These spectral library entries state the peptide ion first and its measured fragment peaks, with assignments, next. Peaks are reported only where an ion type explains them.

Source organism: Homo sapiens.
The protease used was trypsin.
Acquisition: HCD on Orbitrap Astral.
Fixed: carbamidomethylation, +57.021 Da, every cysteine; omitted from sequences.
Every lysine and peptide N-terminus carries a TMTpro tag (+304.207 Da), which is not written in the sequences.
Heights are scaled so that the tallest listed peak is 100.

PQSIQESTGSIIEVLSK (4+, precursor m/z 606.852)
<peaks>
305.2143 (35%) "whole tag"
356.2185 (15%) "int. IIE"
451.3180 (86%) "y1"
502.3288 (25%) "a2"
530.3220 (26%) "b2"
538.3495 (100%) "y2"
589.3613 (13%) "a3"
599.3506 (48%) "b3-H2O"
617.3587 (56%) "b3"
651.4355 (36%) "y3"
702.4489 (24%) "a4"
712.4318 (33%) "b4-H2O"
730.4371 (51%) "b4"
732.4871 (17%) "y4-H2O"
858.4982 (24%) "b5"
992.6238 (13%) "y6"
1319.6832 (16%) "b10"
</peaks>
Match probability: 99%

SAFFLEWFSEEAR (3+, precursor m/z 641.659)
<peaks>
120.0803 (100%) "imm. F"
159.0915 (74%) "imm. W"
175.1189 (30%) "y1"
217.0818 (22%) "int. SE"
246.1579 (14%) "y2"
358.1703 (10%) "y3-NH3"
375.1959 (19%) "y3"
463.2827 (12%) "b2"
504.2440 (20%) "y4"
591.2752 (31%) "y5"
610.3504 (65%) "b3"
729.4215 (10%) "a4"
738.3387 (56%) "y6"
757.4194 (98%) "b4"
907.4070 (10%) "y7-NH3"
924.4191 (59%) "y7"
999.5491 (47%) "b6"
1053.4669 (29%) "y8"
</peaks>
Match probability: 99%

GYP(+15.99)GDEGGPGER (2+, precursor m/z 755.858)
<peaks>
112.0865 (4%) "imm. R-NH3"
158.0916 (3%) "y1-NH3"
175.1184 (39%) "y1"
212.1043 (3%) "int. GGP"
284.1230 (6%) "int. PGE"
286.1028 (5%) "int. P(+15.99)GD"
305.2135 (3%) "whole tag"
362.2362 (18%) "b1"
415.1440 (4%) "int. P(+15.99)GDE"
441.2063 (16%) "y4-NH3"
458.2350 (14%) "y4"
497.3038 (13%) "a2"
498.2296 (9%) "y5-NH3"
515.2554 (9%) "y5"
525.2984 (31%) "b2"
572.2786 (31%) "y6"
683.3064 (11%) "y7-H2O"
701.3192 (100%) "y7"
746.8511 (3%) "p-H2O++"
799.3185 (4%) "y8-NH3"
810.3909 (27%) "b5"
873.3611 (4%) "y9"
939.4356 (3%) "b6"
969.3865 (7%) "y10-NH3"
986.4174 (19%) "y10"
996.4554 (9%) "b7"
1053.4800 (10%) "b8"
1149.4702 (5%) "y11"
</peaks>
Match probability: 90%

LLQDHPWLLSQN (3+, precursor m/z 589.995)
<peaks>
244.0921 (28%) "y2-NH3"
418.2993 (54%) "b1"
456.2654 (64%) "b5++"
504.7924 (20%) "b6++"
531.3887 (33%) "b2"
583.9962 (33%) "p-H2O+++"
597.8315 (82%) "b7++"
654.3706 (21%) "b8++"
760.3972 (22%) "y6"
774.4683 (100%) "b4"
911.5232 (56%) "b5"
</peaks>
Match probability: 99%